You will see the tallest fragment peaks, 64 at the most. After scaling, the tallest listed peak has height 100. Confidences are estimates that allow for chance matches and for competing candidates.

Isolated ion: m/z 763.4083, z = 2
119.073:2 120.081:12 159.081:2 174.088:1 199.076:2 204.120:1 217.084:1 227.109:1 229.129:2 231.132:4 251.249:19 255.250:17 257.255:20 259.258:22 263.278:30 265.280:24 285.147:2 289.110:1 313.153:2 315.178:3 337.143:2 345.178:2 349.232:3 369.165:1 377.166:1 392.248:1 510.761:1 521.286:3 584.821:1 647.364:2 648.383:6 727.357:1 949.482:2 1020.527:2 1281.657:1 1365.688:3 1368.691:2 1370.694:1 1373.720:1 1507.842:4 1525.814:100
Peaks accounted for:
y6+	648.38
b1+	392.25
b2+	521.29
b6+	949.48
b7+	1020.53
y2-NH3+	229.13
parent+	1525.81
F immonium	120.08
Peptide matches:
1. [TMTpro]-SEIEDAAFLAR	0.75
2. anything else	0.25
Precursor neutral mass: 1524.802 Da

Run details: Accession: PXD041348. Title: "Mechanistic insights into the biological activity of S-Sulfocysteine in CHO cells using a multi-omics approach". The sample originates from Cricetulus griseus. The study examines how S-sulfocysteine, a cysteine derivative used in feeds, is taken up and metabolized by antibody-producing CHO-K1 GS cells during a fed-batch process. Cells fed cysteine or S-sulfocysteine were sampled over culture days for metabolomics and TMT-based proteomics. These runs are high-pH fractions of one TMT-multiplexed day-10 proteome sample. Sample details: run type: fraction series; strain: CHO-K1 GS; material: cells; extract: tryptic peptides, high pH reversed-phase fraction; fraction: fraction 1. The proteins were cleaved with trypsin. Instrument of acquisition: timsTOF Pro.